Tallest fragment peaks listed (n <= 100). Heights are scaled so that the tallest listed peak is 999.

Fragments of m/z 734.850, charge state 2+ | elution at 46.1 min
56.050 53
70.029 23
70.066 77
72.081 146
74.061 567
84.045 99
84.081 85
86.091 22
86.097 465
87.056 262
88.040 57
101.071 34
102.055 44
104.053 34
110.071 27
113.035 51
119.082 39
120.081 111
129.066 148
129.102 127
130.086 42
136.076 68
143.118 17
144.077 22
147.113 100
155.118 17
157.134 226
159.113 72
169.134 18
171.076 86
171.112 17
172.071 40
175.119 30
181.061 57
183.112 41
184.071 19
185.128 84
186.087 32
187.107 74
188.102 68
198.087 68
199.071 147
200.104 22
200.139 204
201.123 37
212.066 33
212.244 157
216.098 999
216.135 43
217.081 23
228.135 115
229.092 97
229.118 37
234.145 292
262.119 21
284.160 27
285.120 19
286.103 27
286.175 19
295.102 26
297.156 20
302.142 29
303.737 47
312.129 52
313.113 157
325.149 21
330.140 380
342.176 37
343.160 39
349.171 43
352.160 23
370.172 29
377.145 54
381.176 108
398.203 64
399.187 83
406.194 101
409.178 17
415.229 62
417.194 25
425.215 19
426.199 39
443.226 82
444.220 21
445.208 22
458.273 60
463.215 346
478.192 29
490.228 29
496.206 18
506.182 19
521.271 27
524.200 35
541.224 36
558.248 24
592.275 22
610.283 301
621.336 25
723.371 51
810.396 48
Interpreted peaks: y1 +K 147.113; y2 +S 234.145; y3 +D 349.171; y4 +G 406.194; y5 +G 463.215; y6 +F 610.283; y7 +I 723.371; y8 +S 810.396; b2 +TN 216.098; b3 +N 330.140; b4 +L 443.226; b5 +D 558.248; y1-H2O 129.102; y1-NH3 130.086; y2-H2O 216.135; y5-H2O 445.208; y6-H2O 592.275; b2-H2O 198.087; b2-NH3 199.071; b3-H2O 312.129; b3-NH3 313.113; b4-H2O 425.215; b4-NH3 426.199; b5-NH3 541.224; a1 74.061; a2 188.102; a3 302.142; a4 415.229; int. SI-H2O 183.112; int. NL-CO 200.139; int. SI 201.123; int. DT 217.081; int. NL 228.135; int. NN 229.092; int. LD 229.118; int. FGG 262.119; int. NNL 342.176; int. NLD 343.160; int. FGGD 377.145; imm K-NH3 84.081; imm L/I 86.097; imm N 87.056; imm D 88.040; imm F 120.081
Best hit: TNNLDTSIFGGDSK
How sure: 0.99
Modifications: none
Chemical formula: C61H97N17O25
Calculated mass: 1467.6842 Da

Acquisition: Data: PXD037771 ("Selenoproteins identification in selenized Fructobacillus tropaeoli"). Source organism: Fructobacillus tropaeoli. The sample: strain: CRL 2034; material: cell-free extract; medium: MRSf; time: 24 h growth; extract: size-exclusion chromatography selenium peak fraction, trypsin digest. Digestion enzyme: trypsin. The peptide ions were fragmented by HCD; the mass spectrometer was Q Exactive HF.